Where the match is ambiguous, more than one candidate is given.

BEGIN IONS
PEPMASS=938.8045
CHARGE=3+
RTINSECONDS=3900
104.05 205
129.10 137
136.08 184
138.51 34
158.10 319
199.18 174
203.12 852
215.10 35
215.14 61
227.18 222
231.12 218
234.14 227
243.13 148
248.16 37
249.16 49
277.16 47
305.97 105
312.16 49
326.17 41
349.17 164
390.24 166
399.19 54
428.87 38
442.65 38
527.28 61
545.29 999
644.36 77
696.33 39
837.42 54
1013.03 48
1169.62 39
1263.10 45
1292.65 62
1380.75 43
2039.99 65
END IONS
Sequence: MVDDGSGEVQVWRIENLELVPVDSK (60%)
Observed mass: 2813.392 Da
Identified fragments: 104.05 -> imm. M | 129.10 -> y1-18 | 203.12 -> a2 | 215.10 -> internal VD | 215.14 -> internal IE-28 | 231.12 -> b2 | 234.14 -> y2 | 243.13 -> internal IE | 312.16 -> internal PVD | 349.17 -> y3 | 399.19 -> internal PVDS | 527.28 -> y5-18 | 545.29 -> y5 | 644.36 -> y6 | 1292.65 -> y23(2+)

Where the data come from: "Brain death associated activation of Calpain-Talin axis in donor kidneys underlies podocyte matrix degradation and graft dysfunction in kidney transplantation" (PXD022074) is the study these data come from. Organism: Homo sapiens. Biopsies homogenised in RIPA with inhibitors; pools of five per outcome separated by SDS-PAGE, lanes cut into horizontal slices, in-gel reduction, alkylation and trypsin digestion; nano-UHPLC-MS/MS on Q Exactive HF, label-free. Sample details: run type: fraction series; material: kidney cortex biopsy, pooled; fraction: gel slice 08. The protease here was trypsin. Instrument = Q Exactive HF.